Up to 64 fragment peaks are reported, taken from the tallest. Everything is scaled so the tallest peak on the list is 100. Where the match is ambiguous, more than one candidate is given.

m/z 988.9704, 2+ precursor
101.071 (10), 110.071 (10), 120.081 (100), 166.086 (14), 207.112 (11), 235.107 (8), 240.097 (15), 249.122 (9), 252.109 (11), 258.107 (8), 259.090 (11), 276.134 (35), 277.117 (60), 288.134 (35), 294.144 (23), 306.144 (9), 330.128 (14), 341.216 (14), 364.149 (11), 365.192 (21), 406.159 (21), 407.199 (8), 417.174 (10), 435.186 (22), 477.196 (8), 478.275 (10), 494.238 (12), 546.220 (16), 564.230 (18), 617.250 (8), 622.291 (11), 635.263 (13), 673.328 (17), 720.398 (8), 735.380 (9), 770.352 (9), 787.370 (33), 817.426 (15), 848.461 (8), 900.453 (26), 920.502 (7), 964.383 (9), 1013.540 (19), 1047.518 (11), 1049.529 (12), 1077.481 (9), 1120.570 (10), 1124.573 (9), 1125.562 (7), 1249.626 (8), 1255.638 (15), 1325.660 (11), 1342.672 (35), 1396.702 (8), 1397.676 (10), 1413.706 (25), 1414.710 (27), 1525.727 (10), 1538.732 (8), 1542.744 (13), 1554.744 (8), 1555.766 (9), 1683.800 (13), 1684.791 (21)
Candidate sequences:
1) ASFEEASNQLINHIEQF (confidence 99%)
Mods: none | Calculated monoisotopic mass: 1975.9276 Da | From protein: X-ray repair cross-complementing protein 5 (XRCC5, P13010) | Organism: Homo sapiens | Order not shown by the fragments: A1-F3, N8-Q9, H13-I14
Identified fragments:
  101.071 immonium Q
  110.071 immonium H
  120.081 immonium F
  166.086 y1
  207.112 int SF-CO
  235.107 int SF
  240.097 int EQ-H2O
  252.109 int NH
  258.107 int EQ
  259.090 int EE
  276.134 y2-H2O
  277.117 y2-NH3
  288.134 b3-H2O
  294.144 y2
  306.144 b3
  330.128 int EEA
  341.216 int LIN
  364.149 int SFE
  365.192 int INH
  406.159 y3-NH3
  417.174 b4-H2O
  435.186 b4
  477.196 int FEEA
  478.275 int LINH
  546.220 b5-H2O
  564.230 b5
  617.250 b6-H2O
  635.263 b6
  673.328 y5
  787.370 y6
  900.453 y7
  1013.540 y8
  1077.481 b10
  1124.573 y9-NH3
  1255.638 y10
  1342.672 y11
  1413.706 y12
  1414.710 y12 isotope
  1525.727 y13-NH3
  1542.744 y13
  1554.744 b14
  1683.800 b15
  1684.791 b15 isotope

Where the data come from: Biological source: Homo sapiens. Sample conditions: extract: whole proteome; method: triplex SILAC (light/medium/heavy), basic reversed-phase fractionation, Q Exactive; silac mix: light lenalidomide 1 uM, medium lenalidomide 10 uM, heavy DMSO; fraction: 09. Fragmentation technique: HCD.